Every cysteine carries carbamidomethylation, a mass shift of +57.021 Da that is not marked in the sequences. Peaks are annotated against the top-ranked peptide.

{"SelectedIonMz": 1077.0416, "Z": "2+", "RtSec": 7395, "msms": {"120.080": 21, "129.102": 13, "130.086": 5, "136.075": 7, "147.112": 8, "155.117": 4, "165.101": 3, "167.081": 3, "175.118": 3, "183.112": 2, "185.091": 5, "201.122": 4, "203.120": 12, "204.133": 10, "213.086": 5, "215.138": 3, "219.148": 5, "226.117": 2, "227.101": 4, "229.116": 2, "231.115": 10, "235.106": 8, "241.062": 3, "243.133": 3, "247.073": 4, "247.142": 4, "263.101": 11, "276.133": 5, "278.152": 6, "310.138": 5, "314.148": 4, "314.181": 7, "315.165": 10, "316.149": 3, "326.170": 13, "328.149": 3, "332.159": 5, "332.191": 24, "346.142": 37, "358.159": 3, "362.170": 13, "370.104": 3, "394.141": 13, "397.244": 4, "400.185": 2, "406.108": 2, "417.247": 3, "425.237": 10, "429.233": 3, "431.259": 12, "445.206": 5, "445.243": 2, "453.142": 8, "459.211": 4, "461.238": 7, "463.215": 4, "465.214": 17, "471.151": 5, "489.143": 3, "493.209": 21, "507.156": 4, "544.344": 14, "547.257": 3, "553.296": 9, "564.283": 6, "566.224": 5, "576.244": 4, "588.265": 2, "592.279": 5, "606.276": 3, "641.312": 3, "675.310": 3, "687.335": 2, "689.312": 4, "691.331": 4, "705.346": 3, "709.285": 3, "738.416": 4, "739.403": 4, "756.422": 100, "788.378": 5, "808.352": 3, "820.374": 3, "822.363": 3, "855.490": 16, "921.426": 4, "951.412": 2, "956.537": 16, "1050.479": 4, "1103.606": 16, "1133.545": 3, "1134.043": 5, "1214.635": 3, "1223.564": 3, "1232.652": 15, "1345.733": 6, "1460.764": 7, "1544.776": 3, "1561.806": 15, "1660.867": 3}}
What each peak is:
| m/z | ion |
|---|---|
| 147.112 | y1 |
| 204.133 | y2 |
| 332.191 | y3 |
| 431.259 | y4 |
| 544.344 | y5 |
| 756.422 | y7 |
| 855.490 | y8 |
| 956.537 | y9 |
| 1103.606 | y10 |
| 1232.652 | y11 |
| 1345.733 | y12 |
| 1460.764 | y13 |
| 1561.806 | y14 |
| 1660.867 | y15 |
| 231.115 | b2 |
| 346.142 | b3 |
| 493.209 | b4 |
| 592.279 | b5 |
| 808.352 | b7 |
| 1050.479 | b9 |
| 129.102 | y1-18 |
| 130.086 | y1-17 |
| 314.181 | y3-18 |
| 315.165 | y3-17 |
| 738.416 | y7-18 |
| 1214.635 | y11-18 |
| 1544.776 | y14-17 |
| 675.310 | b6-18 |
| 203.120 | a2 |
| 465.214 | a4 |
| 564.283 | a5 |
| 183.112 | VT-18 internal |
| 185.091 | PD-28 internal |
| 201.122 | VT internal |
| 213.086 | PD internal |
| 215.138 | LE-28 internal |
| 219.148 | FV-28 internal |
| 229.116 | DL internal |
| 235.106 | DF-28 internal |
| 243.133 | LE internal |
| 247.073 | MD internal |
| 247.142 | FV internal |
| 263.101 | DF internal |
| 316.149 | VTD internal |
| 326.170 | PDL internal |
| 358.159 | DLE internal |
| 362.170 | DFV internal |
| 394.141 | MDF internal |
| 425.237 | VPDL internal |
| 429.233 | VTDL internal |
| 445.243 | FTVP internal |
| 463.215 | DFVT internal |
| 553.296 | PDLVQ internal |
| 120.080 | F immonium |
First choice: VMDFVTDLEFTVPDLVQGK
Conf.: confident, 99%
Chemical formula: C98H153N21O31S
Monoisotopic mass: 2152.0762 Da
Mass error: -3.5 ppm
Matched intensity: 76%
Source protein: Titin (Ttn, A2ASS6)
Location: 15326-15344
Observed mass: 2152.069 Da

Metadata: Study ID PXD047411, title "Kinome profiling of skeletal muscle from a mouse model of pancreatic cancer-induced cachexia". The sample analysed here came from Mus musculus. Conditions of this sample: strain: C57BL/6J; material: quadriceps muscle; extract: multiplexed kinase inhibitor bead enrichment. Proteins were proteolysed with trypsin. These are HCD spectra acquired on Q Exactive HF.